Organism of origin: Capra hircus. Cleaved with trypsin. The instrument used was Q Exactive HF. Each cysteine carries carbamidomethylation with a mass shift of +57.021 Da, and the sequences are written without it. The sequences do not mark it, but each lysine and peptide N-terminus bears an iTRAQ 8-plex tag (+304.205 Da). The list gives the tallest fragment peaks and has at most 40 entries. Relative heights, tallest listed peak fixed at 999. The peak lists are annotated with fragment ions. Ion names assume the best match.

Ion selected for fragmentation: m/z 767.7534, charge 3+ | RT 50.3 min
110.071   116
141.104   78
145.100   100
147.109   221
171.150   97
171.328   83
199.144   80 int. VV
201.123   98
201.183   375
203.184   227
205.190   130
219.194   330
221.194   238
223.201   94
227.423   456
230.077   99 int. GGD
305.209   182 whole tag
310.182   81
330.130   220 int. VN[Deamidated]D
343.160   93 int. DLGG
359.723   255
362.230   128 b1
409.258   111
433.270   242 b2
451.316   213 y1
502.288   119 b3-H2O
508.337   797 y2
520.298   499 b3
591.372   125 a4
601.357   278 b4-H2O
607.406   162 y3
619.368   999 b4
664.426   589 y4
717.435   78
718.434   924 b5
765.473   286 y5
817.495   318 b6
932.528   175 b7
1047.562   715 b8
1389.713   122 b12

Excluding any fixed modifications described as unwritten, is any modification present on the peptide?
Yes, it has deamidation on N7.

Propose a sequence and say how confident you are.
GASVVVN[Deamidated]DLGGDFTGVGK [0.99]

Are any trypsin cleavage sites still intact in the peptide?
No site was missed.

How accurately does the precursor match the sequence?
m/z (calc) = 767.7564; error = -3.9 ppm.

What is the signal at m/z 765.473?
The peak at m/z 765.473 comes from y5, that is, the last 5 residues (TGVGK), charge 1+.